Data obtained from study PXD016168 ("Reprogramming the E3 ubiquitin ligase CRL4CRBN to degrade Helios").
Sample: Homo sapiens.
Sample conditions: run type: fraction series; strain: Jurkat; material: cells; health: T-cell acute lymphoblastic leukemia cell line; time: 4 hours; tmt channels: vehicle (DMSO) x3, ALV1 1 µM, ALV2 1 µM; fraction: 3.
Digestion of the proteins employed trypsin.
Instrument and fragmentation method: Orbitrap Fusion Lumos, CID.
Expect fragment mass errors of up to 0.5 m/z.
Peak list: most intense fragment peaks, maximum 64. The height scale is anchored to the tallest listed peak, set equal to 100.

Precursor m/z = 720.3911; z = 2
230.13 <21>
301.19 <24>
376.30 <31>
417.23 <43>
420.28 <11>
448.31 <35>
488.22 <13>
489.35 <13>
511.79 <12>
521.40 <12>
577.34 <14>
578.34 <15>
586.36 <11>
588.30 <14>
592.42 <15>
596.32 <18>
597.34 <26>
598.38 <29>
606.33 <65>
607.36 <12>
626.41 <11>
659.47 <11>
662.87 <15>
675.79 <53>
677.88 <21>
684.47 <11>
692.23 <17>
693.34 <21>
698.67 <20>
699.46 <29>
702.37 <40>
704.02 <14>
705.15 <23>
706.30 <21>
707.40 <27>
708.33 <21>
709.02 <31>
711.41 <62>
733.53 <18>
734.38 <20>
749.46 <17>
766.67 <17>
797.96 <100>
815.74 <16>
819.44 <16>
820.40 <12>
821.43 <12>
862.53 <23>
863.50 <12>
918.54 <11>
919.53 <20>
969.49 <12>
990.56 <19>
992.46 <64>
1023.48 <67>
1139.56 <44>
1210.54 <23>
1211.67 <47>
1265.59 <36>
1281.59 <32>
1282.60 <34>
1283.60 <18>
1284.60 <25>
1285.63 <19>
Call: [TMT6plex]-AFPYLSDLER (almost certain, 98%)
PTMs: a TMT 6/10/11-plex tag on the N-terminus
Molecular formula: C64[13C]4H103N14[15N]O19
Error: +1.2 ppm
Cleavages seen: 5 of 9
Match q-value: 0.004
Protein match: Zinc finger protein 524 (ZNF524, Q96C55)
Species: Homo sapiens
Stretches of unproven order: P3-Y4, L5-D7, L8-E9
Explained peaks: y3 417.23, y8 992.46, y9 1139.56, b1 301.19, b4 708.33, b7 1023.48, b9 1265.59, a2 420.28, b2 or y7++ 448.31, parent-H2O++ 711.41